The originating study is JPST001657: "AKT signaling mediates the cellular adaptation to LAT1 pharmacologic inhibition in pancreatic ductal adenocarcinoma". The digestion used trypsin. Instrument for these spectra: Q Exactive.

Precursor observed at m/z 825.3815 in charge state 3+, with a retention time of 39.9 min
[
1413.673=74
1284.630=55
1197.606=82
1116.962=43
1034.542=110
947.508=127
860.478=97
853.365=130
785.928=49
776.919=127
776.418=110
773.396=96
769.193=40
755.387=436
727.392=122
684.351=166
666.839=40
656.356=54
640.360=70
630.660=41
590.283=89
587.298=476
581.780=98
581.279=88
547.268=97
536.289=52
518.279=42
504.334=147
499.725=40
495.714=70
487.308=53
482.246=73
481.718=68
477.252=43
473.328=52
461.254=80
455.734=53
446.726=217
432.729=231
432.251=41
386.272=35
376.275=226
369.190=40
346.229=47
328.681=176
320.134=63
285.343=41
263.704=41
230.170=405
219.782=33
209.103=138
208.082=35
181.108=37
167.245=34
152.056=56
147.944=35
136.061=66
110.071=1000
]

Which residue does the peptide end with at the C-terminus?
Lysine, i.e. K.

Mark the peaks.
imm. H at 110.071 | int AH-CO at 181.108 | int AH at 209.103 | tag ion at 230.170 | a2 at 346.229 | y1 at 376.275 | b8-H3PO4²⁺ at 446.726 | b3 at 461.254 | b9-H3PO4²⁺ at 482.246 | y2-NH3 at 487.308 | b8²⁺ at 495.714 | y2 at 504.334 | b4 at 518.279 | b5-H3PO4 at 587.298 | b11-H3PO4²⁺ at 590.283 | b6-H3PO4 at 684.351 | b7-H3PO4 at 755.387 | b7 at 853.365 | y7 at 860.478 | y8 at 947.508 | y9 at 1034.542 | y10 at 1197.606 | y11 at 1284.630 | y12 at 1413.673

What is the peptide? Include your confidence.
#1 (+229.16)-GSSGS(+79.97)PAHAESYSSGGGGQQK(+229.16) [high, 99%]

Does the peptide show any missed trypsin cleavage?
None present.

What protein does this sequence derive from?
Fos-related antigen 2 (FOSL2, P15408), residues 15 to 35.

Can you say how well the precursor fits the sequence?
The error is -2.0 ppm relative to the theoretical m/z of 825.3832.